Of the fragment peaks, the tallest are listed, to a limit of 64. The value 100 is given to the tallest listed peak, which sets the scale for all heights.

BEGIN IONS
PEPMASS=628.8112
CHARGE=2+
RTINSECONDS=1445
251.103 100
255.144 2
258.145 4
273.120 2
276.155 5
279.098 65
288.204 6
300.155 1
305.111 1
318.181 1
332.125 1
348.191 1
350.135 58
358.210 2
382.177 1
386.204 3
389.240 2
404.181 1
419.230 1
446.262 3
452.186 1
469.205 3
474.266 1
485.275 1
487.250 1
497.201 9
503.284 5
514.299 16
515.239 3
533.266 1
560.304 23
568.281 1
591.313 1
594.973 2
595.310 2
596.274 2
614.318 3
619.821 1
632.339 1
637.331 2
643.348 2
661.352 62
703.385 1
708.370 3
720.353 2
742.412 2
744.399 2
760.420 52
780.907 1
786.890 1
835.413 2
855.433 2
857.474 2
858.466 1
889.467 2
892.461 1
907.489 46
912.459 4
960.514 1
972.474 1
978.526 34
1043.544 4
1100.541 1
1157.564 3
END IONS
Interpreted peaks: {"276.155": "y(2)", "389.240": "y(3)", "446.262": "y(4)", "503.284": "y(5)", "560.304": "y(6)", "661.352": "y(7)", "760.420": "y(8)", "907.489": "y(9)", "978.526": "y(10)", "279.098": "b(2)", "350.135": "b(3)", "497.201": "b(4)", "596.274": "b(5)", "258.145": "y(2)-18", "485.275": "y(5)-18", "742.412": "y(8)-18", "960.514": "y(10)-18", "332.125": "b(3)-18", "251.103": "a(2)", "469.205": "a(4)", "568.281": "a(5)", "273.120": "int(TGGG)", "300.155": "int(GLE)", "318.181": "int(AFV)", "348.191": "int(FVT)", "382.177": "int(YAF)", "419.230": "int(AFVT)"}
Match: DYAFVTGGGLEK
Match probability: 0.99
Mods: none
Chemical formula: C57H85N13O19
Matched intensity: 85%
Cleavages seen: 9 of 11
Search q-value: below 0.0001
Protein match: Polyketide synthase type I (MXAN_4300, Q1D4E8)
Taxon: Myxococcus xanthus
Stretches of unproven order: D1-Y2, E11-K12

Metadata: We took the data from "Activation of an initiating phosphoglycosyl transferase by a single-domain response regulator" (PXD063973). Sample from Myxococcus xanthus DK 1622. Sample details: strain: DK1622 background; material: cells. Digested with trypsin. How were the spectra acquired? On Orbitrap Exploris 480, using HCD.